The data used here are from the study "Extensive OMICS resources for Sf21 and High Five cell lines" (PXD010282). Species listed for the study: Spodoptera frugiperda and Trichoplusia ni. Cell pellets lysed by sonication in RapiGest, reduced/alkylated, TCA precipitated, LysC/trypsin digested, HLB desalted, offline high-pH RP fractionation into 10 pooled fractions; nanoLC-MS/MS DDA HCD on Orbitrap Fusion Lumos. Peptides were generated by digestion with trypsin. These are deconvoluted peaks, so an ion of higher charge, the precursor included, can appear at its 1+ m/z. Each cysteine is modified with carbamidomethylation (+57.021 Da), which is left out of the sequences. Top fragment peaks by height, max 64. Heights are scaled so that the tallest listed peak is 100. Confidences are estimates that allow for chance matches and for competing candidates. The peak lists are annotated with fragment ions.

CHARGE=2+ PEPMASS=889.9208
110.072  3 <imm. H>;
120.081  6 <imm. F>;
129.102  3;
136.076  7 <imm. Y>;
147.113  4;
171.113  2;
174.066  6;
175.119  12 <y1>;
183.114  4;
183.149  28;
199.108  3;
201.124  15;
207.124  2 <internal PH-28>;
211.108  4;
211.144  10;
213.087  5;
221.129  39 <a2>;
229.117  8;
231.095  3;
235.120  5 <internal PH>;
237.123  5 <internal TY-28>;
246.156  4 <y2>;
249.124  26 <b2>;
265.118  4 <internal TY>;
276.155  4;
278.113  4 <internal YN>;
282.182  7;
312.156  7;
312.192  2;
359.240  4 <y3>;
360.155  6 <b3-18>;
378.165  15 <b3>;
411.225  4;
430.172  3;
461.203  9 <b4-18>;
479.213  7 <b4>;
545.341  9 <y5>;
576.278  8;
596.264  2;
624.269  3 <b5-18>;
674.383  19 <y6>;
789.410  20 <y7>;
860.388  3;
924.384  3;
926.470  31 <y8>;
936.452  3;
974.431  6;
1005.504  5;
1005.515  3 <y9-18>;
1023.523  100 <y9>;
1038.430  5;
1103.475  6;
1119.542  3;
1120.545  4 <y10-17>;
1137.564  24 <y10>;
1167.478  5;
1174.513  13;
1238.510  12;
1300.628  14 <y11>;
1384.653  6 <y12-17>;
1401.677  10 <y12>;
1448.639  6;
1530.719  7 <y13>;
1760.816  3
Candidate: TFETYNPHDESVIAR, probability 99%
Chemical formula: C78H115N21O27; Monoisotopic mass: 1777.8271 Da; Precursor error: -0.0 ppm; Matched intensity: 66%; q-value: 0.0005; Observed mass: 1777.827 Da